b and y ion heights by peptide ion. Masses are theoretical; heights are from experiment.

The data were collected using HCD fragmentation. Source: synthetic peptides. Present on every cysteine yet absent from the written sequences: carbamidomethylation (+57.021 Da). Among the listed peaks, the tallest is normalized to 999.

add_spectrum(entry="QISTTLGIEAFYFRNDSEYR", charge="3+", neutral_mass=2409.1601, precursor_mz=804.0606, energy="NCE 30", mz=np.array([175.12, 242.15, 329.18, 338.18, 554.26, 625.28, 734.34, 783.33, 798.86, 855.40, 883.91, 940.45, 990.98, 1041.50, 1085.02, 1086.50, 1141.56]), intensity=np.array([70, 90, 30, 210, 200, 20, 190, 20, 170, 120, 959, 450, 320, 200, 999, 80, 50]), ann=["y1", "b2", "b3", "y2", "y4", "y9 2+", "y11 2+", "y6", "y12 2+", "y13 2+", "y14 2+", "y15 2+", "y16 2+", "y17 2+", "y18 2+", "y8", "y19 2+"])

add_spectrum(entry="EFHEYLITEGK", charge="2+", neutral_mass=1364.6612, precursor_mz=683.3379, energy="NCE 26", mz=np.array([147.11, 204.13, 277.12, 333.18, 414.18, 434.22, 543.22, 545.28, 547.31, 618.82, 660.39, 706.28, 819.37, 823.46, 932.45, 952.50, 1033.50, 1089.56, 1162.54, 1219.56]), intensity=np.array([50, 250, 20, 60, 230, 220, 120, 999, 100, 170, 110, 80, 110, 250, 90, 290, 20, 90, 30, 20]), ann=["y1", "y2", "b2", "y3", "b3", "y4", "b4", "y9 2+", "y5", "y10 2+", "y6", "b5", "b6", "y7", "b7", "y8", "b8", "y9", "b9", "b10"])

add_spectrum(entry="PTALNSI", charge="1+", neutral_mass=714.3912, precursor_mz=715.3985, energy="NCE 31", mz=np.array([199.11, 219.13, 270.14, 333.18, 383.23, 446.26, 497.27, 517.30, 584.30]), intensity=np.array([230, 30, 999, 140, 420, 40, 240, 30, 140]), ann=["b2", "y2", "b3", "y3", "b4", "y4", "b5", "y5", "b6"])

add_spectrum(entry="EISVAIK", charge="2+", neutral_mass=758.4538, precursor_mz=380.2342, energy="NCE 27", mz=np.array([147.11, 243.13, 259.17, 260.20, 331.23, 430.30, 517.33, 630.42]), intensity=np.array([330, 40, 50, 280, 809, 180, 999, 20]), ann=["y1", "b2", "y5 2+", "y2", "y3", "y4", "y5", "y6"])

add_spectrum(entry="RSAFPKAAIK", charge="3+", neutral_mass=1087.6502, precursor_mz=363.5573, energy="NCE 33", mz=np.array([147.11, 244.14, 260.20, 314.21, 315.18, 331.23, 344.20, 379.72, 402.27, 415.24, 462.25, 530.37, 559.30, 627.42, 687.39, 758.43, 829.47]), intensity=np.array([330, 70, 110, 70, 659, 80, 20, 170, 260, 160, 999, 140, 50, 100, 90, 30, 40]), ann=["y1", "b2", "y2", "y6 2+", "b3", "y3", "b6 2+", "b7 2+", "y4", "b8 2+", "b4", "y5", "b5", "y6", "b6", "b7", "b8"])